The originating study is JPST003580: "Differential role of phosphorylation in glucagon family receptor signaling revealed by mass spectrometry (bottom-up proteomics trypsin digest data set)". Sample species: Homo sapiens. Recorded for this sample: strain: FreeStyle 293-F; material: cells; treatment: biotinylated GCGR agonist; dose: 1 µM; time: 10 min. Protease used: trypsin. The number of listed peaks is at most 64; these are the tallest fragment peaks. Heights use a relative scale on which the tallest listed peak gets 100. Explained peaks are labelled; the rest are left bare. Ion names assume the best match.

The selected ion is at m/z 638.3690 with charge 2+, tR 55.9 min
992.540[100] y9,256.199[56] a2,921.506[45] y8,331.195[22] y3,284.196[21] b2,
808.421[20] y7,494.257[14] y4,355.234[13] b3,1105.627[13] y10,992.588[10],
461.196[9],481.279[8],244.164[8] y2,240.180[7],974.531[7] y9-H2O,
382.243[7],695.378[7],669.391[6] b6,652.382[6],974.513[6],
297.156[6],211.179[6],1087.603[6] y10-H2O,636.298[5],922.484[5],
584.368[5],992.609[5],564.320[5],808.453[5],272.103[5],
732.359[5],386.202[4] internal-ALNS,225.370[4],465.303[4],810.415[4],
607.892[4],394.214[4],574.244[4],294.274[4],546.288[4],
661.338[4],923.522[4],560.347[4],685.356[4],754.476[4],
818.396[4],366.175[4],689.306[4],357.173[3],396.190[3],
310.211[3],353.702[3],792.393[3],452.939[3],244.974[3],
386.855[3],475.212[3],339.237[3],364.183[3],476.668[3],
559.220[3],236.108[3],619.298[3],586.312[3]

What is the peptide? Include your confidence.
[Carbamidomethyl]-LLALNSLYSPK - 85%

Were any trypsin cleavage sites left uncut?
The peptide contains none.

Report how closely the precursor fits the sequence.
The calculated m/z equals 638.3690; accordingly, the error equals 0.0 ppm.

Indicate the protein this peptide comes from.
DNA-dependent protein kinase catalytic subunit (PRKDC, P78527), residues 2539 to 2549.

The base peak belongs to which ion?
The ion at m/z 992.540 is y9, corresponding to the last 9 residues (ALNSLYSPK), charge 1+.